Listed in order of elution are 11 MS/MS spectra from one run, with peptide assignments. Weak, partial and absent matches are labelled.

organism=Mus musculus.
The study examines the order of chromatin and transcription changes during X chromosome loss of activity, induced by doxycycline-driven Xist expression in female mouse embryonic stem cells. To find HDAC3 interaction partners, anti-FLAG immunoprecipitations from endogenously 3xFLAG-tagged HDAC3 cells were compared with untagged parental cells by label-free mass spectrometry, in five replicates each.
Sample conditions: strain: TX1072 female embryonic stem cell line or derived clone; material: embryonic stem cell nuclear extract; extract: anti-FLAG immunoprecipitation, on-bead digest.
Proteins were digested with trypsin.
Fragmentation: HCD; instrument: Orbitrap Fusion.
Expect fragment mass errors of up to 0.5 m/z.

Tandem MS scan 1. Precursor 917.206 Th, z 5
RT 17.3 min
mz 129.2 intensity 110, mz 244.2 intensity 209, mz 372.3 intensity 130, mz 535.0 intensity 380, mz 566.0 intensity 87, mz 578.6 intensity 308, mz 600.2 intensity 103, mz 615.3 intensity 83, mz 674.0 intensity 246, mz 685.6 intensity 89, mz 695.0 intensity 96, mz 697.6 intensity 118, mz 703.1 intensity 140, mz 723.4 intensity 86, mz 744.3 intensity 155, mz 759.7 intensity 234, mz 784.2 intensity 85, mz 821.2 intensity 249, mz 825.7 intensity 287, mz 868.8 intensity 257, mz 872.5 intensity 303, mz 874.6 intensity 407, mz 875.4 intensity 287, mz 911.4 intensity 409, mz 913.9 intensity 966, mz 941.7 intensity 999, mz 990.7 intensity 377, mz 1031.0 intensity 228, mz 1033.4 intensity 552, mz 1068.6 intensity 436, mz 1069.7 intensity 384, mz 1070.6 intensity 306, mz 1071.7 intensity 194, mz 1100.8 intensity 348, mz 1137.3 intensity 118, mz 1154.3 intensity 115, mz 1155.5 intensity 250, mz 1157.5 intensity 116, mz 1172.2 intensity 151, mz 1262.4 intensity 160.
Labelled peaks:
244.2 → y2 +PK
372.3 → y3 +K
615.3 → y5 +QD
744.3 → y6 +E
872.5 → y7 +Q
1068.6 → y9 +PV
535.0 → y9^2+
1155.5 → y10 +S
578.6 → y10^2+
600.2 → b5
695.0 → b12^2+
759.7 → b20^3+
941.7 → b25^3+
990.7 → b26^3+ +F
1033.4 → b27^3+ +Q
1172.2 → b31^3+
129.2 → y1-H2O
Proposed sequence: GEFEHSETREGETQSGTFEHESQSDFQNSQSPVQEQDKPK at M+1
Confidence in the match: highly likely, 85%
Calculated mass: 4579.9872 Da | Protein's organism: Mus musculus | Observed mass: 4580.994 Da (M+1 peak)

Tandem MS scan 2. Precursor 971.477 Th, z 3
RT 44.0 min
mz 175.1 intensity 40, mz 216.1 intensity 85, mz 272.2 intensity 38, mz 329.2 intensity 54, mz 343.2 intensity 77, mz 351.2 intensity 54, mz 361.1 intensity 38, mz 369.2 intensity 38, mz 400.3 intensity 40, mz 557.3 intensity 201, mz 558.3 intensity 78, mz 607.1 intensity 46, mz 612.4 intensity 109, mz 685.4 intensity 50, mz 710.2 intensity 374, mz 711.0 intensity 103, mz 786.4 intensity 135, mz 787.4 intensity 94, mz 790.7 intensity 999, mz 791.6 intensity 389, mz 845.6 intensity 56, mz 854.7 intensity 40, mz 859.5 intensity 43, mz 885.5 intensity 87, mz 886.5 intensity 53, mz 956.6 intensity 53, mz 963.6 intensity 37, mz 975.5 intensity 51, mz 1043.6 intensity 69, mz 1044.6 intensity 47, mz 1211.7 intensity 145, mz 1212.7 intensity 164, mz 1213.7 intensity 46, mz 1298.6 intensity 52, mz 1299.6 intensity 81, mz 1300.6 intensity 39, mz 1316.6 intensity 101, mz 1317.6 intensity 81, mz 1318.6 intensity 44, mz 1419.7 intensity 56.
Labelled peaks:
175.1 → y1 +R
272.2 → y2 +P
557.3 → y5 +PTS
685.4 → y6 +Q
343.2 → y6^2+
786.4 → y7 +T
885.5 → y8 +V
956.6 → y9 +A
1043.6 → y10 +S
1211.7 → y12 +PA
1298.6 → y13 +S
790.7 → y16^2+ +PPS
854.7 → y17^2+ +Q
216.1 → b2 +SQ
329.2 → b3 +L
400.3 → b4 +A
845.6 → y17-H2O^2+
1316.6 → b12-NH3
558.3 → y5 isotope
886.5 → y8 isotope
1044.6 → y10 isotope
1317.6 → b12-NH3 isotope
Proposed sequence: SQLAM(+15.99)DQ(+0.98)QTGQQPPSSPASAVTQPTSPR
Confidence in the match: about even, 50%
Runners-up: SQLAM(+15.99)DQQTGQQPPSSPASAVTQPTSPR at M+1, less likely, 35%
The 1 Da shift has two readings: isotope or deamidation.
Protein's organism: Mus musculus | Observed mass: 2911.409 Da

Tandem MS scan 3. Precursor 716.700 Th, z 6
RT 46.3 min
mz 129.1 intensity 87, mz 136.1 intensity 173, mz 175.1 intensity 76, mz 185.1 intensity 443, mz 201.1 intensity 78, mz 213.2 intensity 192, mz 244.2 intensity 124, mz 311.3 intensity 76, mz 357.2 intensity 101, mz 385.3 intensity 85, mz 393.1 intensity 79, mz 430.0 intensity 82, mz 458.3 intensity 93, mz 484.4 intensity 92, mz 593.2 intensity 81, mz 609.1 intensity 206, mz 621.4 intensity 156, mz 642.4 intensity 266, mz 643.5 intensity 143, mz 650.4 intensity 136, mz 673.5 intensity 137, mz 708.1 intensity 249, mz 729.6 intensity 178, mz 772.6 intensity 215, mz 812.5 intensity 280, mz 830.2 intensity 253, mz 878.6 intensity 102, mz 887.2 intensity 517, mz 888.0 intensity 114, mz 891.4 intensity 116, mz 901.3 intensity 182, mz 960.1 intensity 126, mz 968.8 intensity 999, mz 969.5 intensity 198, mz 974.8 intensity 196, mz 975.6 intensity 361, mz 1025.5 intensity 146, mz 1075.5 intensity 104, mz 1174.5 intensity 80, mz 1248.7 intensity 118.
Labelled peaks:
175.1 → y1 +R
385.3 → y3 +PL
484.4 → y4 +V
621.4 → y5 +H
311.3 → y5^2+
609.1 → y11^2+
729.6 → y14^2+ +PGS
969.5 → b17^2+
Proposed sequence: HQGLQVPHAQSWGNLFHSPSHPSAVHPGSPPSSNLHVPLR at M+1
Confidence in the match: highly likely, 85%
Calculated mass: 4293.1481 Da | Protein's organism: Mus musculus | Observed mass: 4294.156 Da (M+1 peak)

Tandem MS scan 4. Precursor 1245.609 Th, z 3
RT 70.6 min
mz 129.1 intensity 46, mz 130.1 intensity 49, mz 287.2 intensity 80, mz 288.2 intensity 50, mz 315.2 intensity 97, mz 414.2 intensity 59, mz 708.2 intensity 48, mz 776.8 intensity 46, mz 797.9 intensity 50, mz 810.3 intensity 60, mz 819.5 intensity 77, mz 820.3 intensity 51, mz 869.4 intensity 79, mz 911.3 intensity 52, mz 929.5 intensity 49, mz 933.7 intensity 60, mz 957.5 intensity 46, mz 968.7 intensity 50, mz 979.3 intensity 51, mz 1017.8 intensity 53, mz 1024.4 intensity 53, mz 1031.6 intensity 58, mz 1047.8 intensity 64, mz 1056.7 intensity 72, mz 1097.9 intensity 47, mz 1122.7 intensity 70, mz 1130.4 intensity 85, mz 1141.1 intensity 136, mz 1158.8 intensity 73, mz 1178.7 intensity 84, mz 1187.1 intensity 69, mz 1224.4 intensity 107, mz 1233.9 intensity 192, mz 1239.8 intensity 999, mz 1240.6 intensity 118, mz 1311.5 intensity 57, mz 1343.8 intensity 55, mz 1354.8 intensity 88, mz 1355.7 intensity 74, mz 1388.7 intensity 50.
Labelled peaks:
869.4 → y8
1343.8 → y12
929.5 → y17^2+
1141.1 → y32^3+
315.2 → b2 +QW
414.2 → b3 +V
1130.4 → b11-NH3
287.2 → a2
Proposed sequence: QWVSSATSANDSFEIRPSSKPDMETIPIGDLQAR at M+1
Confidence in the match: less likely, 30%
Observed mass: 3733.805 Da (M+1 peak)

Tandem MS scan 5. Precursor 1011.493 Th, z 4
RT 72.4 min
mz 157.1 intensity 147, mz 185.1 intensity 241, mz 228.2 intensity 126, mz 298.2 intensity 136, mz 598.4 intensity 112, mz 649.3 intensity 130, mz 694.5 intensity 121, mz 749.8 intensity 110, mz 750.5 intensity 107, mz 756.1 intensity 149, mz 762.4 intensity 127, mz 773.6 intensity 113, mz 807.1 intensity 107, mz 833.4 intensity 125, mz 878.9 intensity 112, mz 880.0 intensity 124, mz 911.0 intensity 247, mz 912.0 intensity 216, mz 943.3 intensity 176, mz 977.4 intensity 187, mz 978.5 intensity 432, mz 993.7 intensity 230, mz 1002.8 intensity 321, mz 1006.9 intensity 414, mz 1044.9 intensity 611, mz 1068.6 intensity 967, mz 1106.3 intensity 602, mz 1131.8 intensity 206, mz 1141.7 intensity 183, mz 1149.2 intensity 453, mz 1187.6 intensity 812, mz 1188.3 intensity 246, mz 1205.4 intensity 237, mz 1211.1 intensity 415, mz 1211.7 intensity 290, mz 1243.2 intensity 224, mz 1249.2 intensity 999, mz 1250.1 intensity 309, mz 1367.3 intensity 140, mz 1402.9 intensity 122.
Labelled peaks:
762.4 → y6
833.4 → y7 +A
1044.9 → y28^3+
1106.3 → y30^3+ +LA
1149.2 → y31^3+ +E
1187.6 → y32^3+ +D
1211.1 → y33^3+ +A
1249.2 → y34^3+ +N
185.1 → b2 +AL
298.2 → b3 +I
598.4 → b6 +NAD
157.1 → a2
1211.7 → a12
1068.6 → b21^2+ or y29^3+
Proposed sequence: ALINADELANDVAGAEALLDRHQEHKGEIDAHEDSFK at M+1
Confidence in the match: about even, 60%
Runners-up: ALINADELAN(+0.98)DVAGAEALLDRHQEHKGEIDAHEDSFK, less likely, 10%; ALINADELANDVAGAEALLDRHQ(+0.98)EHKGEIDAHEDSFK, less likely, 10%
Observed mass: 4041.943 Da (M+1 peak)

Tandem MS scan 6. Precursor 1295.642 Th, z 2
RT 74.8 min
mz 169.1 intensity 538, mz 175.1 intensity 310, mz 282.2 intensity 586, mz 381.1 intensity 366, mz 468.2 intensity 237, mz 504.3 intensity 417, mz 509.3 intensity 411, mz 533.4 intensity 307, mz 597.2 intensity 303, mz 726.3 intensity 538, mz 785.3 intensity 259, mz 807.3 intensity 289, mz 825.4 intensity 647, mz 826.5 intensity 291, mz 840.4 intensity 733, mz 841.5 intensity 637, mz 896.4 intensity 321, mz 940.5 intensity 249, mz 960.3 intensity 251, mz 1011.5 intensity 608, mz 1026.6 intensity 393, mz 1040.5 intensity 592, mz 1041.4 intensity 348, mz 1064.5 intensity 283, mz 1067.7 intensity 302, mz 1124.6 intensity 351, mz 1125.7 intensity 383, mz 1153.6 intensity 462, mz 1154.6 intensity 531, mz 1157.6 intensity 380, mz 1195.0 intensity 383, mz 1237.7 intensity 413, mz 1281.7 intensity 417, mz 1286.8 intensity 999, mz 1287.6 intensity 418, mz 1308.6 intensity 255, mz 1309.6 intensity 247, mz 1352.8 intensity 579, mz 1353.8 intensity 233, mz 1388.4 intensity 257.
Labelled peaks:
175.1 → y1 +R
504.3 → y4 +TVE
1040.5 → y9
1153.6 → y10 +I
1281.7 → y11 +Q
1352.8 → y12 +A
468.2 → b4
597.2 → b5 +E
726.3 → b6 +E
825.4 → b7 +V
896.4 → b8 +A
1011.5 → b9 +D
1124.6 → b10 +L
1237.7 → b11 +L
1308.6 → b12 +A
807.3 → b7-H2O
826.5 → b7 isotope
1041.4 → y9 isotope
1309.6 → b12 isotope
1353.8 → y12 isotope
Proposed sequence: SNHEEEVADLLAQIQASHITVER at M+1
Confidence in the match: about even, 55%
Runners-up: SNHEEEVADLLAQ(+0.98)IQASHITVER, less likely, 15%; SNHEEEVADLLAQIQ(+0.98)ASHITVER, less likely, 15%
Protein's organism: Mus musculus | Observed mass: 2589.269 Da (M+1 peak)

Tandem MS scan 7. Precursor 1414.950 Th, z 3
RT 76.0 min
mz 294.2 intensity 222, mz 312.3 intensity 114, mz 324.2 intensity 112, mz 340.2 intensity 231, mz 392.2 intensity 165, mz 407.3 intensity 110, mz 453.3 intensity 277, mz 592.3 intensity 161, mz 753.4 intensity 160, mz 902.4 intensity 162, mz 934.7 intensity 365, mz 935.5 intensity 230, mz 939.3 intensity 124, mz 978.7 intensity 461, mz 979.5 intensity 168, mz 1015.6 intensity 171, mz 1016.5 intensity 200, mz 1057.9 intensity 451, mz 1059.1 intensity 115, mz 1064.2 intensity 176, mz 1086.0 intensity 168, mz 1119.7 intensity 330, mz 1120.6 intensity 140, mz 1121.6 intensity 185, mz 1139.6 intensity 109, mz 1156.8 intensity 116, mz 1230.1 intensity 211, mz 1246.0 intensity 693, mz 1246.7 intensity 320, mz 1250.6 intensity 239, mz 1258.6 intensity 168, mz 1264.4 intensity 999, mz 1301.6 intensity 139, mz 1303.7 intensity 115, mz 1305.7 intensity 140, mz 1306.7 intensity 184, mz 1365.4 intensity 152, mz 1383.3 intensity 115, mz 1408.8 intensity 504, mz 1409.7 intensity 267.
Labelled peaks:
753.4 → y6
1015.6 → y8 +FD
1258.6 → y10 +QD
1301.6 → y33^3+
340.2 → b3 +EPL
453.3 → b4 +L
324.2 → b6^2+ +PP
294.2 → y2-H2O
407.3 → y3-H2O
312.3 → y2 or a3
1408.8 → p-H2O^3+
Proposed sequence: EPLLPPDDDTRDNVYYYDEEGGGEEDQDFDLSQLHR at M+1
Confidence in the match: about even, 40%
Observed mass: 4241.828 Da (M+1 peak)

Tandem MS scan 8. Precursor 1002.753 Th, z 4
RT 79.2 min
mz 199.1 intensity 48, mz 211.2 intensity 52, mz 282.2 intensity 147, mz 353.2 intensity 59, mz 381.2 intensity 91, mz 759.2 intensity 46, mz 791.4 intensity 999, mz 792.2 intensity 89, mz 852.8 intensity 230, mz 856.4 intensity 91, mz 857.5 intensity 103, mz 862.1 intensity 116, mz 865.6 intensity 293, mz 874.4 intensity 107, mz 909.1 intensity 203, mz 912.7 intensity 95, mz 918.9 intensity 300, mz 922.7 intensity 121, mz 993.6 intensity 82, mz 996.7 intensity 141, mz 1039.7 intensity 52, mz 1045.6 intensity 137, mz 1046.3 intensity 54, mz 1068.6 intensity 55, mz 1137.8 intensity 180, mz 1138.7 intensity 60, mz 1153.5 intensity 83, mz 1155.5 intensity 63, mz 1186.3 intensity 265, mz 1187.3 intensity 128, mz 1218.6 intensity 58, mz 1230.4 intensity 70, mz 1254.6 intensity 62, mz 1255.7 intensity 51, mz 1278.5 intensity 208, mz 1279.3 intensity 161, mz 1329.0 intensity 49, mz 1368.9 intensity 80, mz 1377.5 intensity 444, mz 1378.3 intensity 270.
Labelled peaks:
922.7 → y16^2+
1137.8 → y20^2+
1186.3 → y21^2+ +P
791.4 → y21^3+
852.8 → y23^3+ +PS
1329.0 → y24^2+ +T
1377.5 → y25^2+ +P
918.9 → y25^3+
874.4 → b10
1155.5 → b13 +PIA
1254.6 → b14 +V
856.4 → b10-H2O
857.5 → b10-NH3
1045.6 → y18^2+ or y29^3+
1278.5 → y23^2+ or b38^3+
1255.7 → b14 isotope
Proposed sequence: ENSGSGSVGVPIAVPTPSPPSVFPGHPVQFYSMNRPASR at M+1
Confidence in the match: highly likely, 85%
Calculated mass: 4005.9796 Da | Protein's organism: Mus musculus | Observed mass: 4006.983 Da (M+1 peak)

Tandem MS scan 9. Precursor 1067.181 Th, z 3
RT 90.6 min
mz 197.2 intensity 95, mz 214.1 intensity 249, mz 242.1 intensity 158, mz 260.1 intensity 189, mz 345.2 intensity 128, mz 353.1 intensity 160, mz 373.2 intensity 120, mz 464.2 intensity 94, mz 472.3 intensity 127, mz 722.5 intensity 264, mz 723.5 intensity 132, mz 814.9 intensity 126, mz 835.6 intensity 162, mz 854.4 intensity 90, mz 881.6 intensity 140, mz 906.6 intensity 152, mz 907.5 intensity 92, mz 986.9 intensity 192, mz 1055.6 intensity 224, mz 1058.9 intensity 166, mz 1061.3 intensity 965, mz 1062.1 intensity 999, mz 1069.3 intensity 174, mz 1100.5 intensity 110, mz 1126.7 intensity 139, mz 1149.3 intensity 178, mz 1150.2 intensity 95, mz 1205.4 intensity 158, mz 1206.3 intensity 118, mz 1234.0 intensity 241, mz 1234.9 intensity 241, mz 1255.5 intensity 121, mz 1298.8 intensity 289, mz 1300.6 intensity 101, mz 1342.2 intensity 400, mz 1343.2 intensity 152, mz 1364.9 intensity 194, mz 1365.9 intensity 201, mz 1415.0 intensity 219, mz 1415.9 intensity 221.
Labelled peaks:
464.2 → y4
854.4 → y7 +FKD
1100.5 → y9 +DM
1149.3 → y19^2+
1205.4 → y20^2+ +I
1234.0 → y21^2+ +G
1298.8 → y22^2+ +E
1342.2 → y23^2+ +S
1415.9 → y24^2+ +F
986.9 → y26^3+ +GA
242.1 → b2 +QI
353.1 → b4-NH3
214.1 → a2
1061.3 → p-H2O^3+
Proposed sequence: QIGAFSEGIN(+0.98)NLTHMLKEDDMFKDFAAR
Confidence in the match: about even, 40%
Runners-up: QIGAFSEGINN(+0.98)LTHMLKEDDMFKDFAAR, about even, 40%
The site of the modification is ambiguous.
Observed mass: 3198.521 Da

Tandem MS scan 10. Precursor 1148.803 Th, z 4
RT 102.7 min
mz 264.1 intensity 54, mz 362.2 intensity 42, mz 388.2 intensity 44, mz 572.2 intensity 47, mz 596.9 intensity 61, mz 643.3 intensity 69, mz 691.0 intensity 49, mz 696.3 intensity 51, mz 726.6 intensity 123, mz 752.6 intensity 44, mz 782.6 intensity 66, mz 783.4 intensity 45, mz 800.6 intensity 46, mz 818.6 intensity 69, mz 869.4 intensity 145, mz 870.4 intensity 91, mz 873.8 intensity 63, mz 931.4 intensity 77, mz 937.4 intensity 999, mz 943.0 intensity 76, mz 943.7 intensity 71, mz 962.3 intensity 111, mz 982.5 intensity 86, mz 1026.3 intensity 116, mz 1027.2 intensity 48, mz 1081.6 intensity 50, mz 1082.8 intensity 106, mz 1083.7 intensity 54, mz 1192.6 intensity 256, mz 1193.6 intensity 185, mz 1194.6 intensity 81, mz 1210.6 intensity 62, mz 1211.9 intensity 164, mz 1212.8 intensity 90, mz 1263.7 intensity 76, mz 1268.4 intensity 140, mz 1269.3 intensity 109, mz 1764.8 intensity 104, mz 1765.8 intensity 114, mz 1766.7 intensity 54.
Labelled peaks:
752.6 → y7
937.4 → y9 +NA
726.6 → y14^2+
1263.7 → y35^3+
1268.4 → y23-H2O^2+ or y23-NH3^2+
Proposed sequence: VFKLDSNLGTISTIGELNHEESGFYEMEVQATDNAGYSARAK
Confidence in the match: less likely, 30%
Runners-up: EYQAGDFEAAERHCMQLWRQEPDNTGVLLLLSSIHFQCR at M+1, less likely, 20%
More than one peptide fits the precursor and some of the fragments.
Observed mass: 4591.183 Da

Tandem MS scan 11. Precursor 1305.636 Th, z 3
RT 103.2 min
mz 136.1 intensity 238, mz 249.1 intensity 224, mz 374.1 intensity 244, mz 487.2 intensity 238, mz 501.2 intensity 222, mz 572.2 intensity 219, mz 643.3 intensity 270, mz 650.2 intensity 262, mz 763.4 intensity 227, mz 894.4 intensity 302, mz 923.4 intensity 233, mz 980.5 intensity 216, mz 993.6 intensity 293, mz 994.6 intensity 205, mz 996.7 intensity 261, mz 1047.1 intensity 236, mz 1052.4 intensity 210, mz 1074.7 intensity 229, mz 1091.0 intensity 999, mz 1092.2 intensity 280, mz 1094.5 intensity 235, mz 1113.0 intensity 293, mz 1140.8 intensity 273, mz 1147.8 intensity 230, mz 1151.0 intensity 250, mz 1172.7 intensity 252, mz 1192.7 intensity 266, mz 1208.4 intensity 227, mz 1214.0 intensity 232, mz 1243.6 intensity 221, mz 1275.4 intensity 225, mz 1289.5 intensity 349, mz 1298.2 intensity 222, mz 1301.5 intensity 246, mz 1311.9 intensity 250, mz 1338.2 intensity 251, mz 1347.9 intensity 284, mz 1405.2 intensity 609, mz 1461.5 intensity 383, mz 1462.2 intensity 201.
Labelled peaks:
1047.1 → y19^2+
1347.9 → y25^2+
1405.2 → y26^2+ +N
1461.5 → y27^2+ +L
650.2 → b5
763.4 → b6 +L
894.4 → b7 +M
993.6 → b8 +V
1094.5 → y20-H2O^2+
374.1 → b3-H2O
1289.5 → b11-H2O
1074.7 → b19-H2O^2+
249.1 → a2
1192.7 → a10
996.7 → y18^2+ or b18-H2O^2+
136.1 → Y immonium
Proposed sequence: YLDEELMVLNSNSISLTSREPVAATWEATWSEGSK at M+1
Confidence in the match: more likely than not, 80%
Runners-up: YLDEELMVLN(+0.98)SNSISLTSREPVAATWEATWSEGSK, less likely, 5%
The 1 Da shift has two readings: isotope or deamidation.
Protein's organism: Mus musculus | Observed mass: 3913.886 Da (M+1 peak)